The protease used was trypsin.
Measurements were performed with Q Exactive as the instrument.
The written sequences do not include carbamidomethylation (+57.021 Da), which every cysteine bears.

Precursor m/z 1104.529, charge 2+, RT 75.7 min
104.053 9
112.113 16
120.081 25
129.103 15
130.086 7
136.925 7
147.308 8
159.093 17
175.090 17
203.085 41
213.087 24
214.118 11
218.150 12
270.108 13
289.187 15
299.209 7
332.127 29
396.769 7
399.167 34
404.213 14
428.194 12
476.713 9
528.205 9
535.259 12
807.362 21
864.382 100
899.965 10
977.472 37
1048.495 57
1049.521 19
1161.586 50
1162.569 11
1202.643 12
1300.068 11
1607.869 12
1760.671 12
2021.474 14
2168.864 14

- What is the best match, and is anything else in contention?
  MAEFGPDWIIALGGGSAMDAAK (0.99)

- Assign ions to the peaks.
  m/z 218.150: y2+
m/z 289.187: y3+
m/z 404.213: y4+
m/z 535.259: y5+
m/z 807.362: y9+
m/z 864.382: y10+
m/z 977.472: y11+
m/z 1048.495: y12+
m/z 1161.586: y13+
m/z 203.085: b2+
m/z 332.127: b3+
m/z 129.103: y1-H2O+
m/z 130.086: y1-NH3+
m/z 175.090: a2+
m/z 213.087: PD internal
m/z 270.108: GPD internal
m/z 399.167: PDW internal
m/z 104.053: immonium M
m/z 120.081: immonium F
m/z 159.093: immonium W

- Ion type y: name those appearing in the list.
  y2, y3, y4, y5, y9, y10, y11, y12 and y13.